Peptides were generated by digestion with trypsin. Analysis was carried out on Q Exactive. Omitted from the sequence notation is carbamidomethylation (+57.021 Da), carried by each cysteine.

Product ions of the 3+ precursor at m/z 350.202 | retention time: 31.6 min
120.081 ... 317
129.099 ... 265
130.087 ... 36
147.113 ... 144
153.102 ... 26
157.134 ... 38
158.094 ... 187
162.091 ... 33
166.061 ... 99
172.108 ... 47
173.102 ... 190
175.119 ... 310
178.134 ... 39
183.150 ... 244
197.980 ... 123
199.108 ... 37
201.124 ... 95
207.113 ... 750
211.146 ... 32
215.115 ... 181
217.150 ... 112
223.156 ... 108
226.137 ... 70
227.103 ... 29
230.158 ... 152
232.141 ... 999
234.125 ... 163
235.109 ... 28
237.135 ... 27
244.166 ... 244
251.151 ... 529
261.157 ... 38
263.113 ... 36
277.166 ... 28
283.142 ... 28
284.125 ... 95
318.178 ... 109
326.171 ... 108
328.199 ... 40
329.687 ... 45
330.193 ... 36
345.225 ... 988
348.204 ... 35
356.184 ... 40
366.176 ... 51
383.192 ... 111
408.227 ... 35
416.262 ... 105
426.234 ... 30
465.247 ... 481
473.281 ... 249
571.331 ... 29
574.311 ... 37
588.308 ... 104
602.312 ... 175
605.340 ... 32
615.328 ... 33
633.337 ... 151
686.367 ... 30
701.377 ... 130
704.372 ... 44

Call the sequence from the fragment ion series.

The precursor is at m/z 350.202, its charge is 3+, and its neutral mass is 1047.584 Da.

The y series is read from the C-terminus and starts from water plus a proton (19.018):
y1 175.119: +156.101 = R
y2 232.141: +57.022 = G
y3 345.225: +113.084 = L/I
y4 416.262: +71.037 = A
y5 473.281: +57.019 = G
y6 588.308: +115.027 = D
The whole peptide (MH+) lies 460.28 above the last y ion, matching residues not identified by this step

b series (read from the N-terminus; start 1.007, a proton):
b2 251.151: +250.144 = a gap that may be H + L/I (this step gives no order)
b3 348.204: +97.053 = P
b? 633.337: +285.133 = a gap that may be E + R, or V + W (this step gives no order)
b? 704.372: +71.035 = A
Taking water and the last b ion from MH+ leaves 326.21 = residues not identified by this step

Joining the ladders at b 348.204 and y 588.308: 113.09 = L/I

These singly charged ions give only part of the sequence: (250.144 Da)PLDGALGR. Leu and Ile weigh the same, so both are written L.

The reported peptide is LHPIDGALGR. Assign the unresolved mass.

- LH: calculated 250.143, observed 250.144
The peptide's calculated mass is 1047.583 Da.

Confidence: 0.99
Annotated peaks:
m/z 232.141: y2
m/z 345.225: y3
m/z 251.151: b2
m/z 175.119: y1
m/z 473.281: y5
m/z 183.150: int PI-CO
m/z 158.094: y1-NH3
m/z 215.115: y2-NH3
m/z 633.337: b6
m/z 383.192: int PIDG
m/z 223.156: a2
m/z 326.171: int PID
m/z 416.262: y4
m/z 588.308: y6
m/z 704.372: b7
m/z 328.199: y3-NH3
m/z 330.193: b3-H2O
m/z 348.204: b3
m/z 615.328: b6-H2O
m/z 605.340: a6
m/z 211.146: int PI
m/z 686.367: b7-H2O